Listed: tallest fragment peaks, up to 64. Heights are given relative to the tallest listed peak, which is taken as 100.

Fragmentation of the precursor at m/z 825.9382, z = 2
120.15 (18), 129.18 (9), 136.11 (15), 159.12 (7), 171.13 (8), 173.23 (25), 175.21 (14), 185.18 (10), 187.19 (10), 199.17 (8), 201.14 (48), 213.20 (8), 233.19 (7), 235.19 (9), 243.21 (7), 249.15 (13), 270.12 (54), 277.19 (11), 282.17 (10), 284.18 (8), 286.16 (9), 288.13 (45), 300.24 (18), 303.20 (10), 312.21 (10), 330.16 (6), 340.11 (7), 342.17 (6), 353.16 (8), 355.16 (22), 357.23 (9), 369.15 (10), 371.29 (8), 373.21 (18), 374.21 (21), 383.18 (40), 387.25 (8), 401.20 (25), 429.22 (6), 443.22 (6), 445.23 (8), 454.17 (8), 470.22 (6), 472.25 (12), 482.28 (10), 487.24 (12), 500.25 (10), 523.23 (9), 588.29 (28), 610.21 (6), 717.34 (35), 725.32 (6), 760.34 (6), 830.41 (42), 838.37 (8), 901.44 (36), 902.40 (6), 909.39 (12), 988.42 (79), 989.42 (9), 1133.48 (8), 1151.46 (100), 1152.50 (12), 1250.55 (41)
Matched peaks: [(175.21, "y1 +R"), (303.20, "y2 +Q"), (374.21, "y3 +A"), (487.24, "y4 +L"), (588.29, "y5 +T"), (717.34, "y6 +E"), (830.41, "y7 +L"), (901.44, "y8 +A"), (988.42, "y9 +S"), (1151.46, "y10 +Y"), (1250.55, "y11 +V"), (201.14, "b2 +AE"), (288.13, "b3 +S"), (401.20, "b4 +I"), (500.25, "b5 +V"), (286.16, "y2-NH3"), (357.23, "y3-NH3"), (470.22, "y4-NH3"), (1133.48, "y10-H2O"), (270.12, "b3-H2O"), (383.18, "b4-H2O"), (482.28, "b5-H2O"), (173.23, "a2"), (373.21, "a4"), (472.25, "a5"), (136.11, "immonium Y"), (902.40, "y8 M+1"), (989.42, "y9 M+1"), (1152.50, "y10 M+1")]
Peptide call: AESIVYSALETLAQR
Certainty: very high
Molecular formula: C72H119N19O25 | Theoretical neutral mass: 1649.8625 Da | Precursor mass error: -0.4 ppm | Share of listed intensity explained: 71% | Measured neutral mass: 1649.862 Da | Peptide ends: one end was not made by the enzyme

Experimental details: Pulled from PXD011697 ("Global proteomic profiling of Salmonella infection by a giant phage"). Source organism: Salmonella phage SPN3US. Sample details: material: cells; medium: M9CA medium with glucose. The protease used was trypsin. Measurements were performed with Orbitrap Fusion Lumos as the instrument. Fragment masses are of low resolution, good to about 0.5 m/z.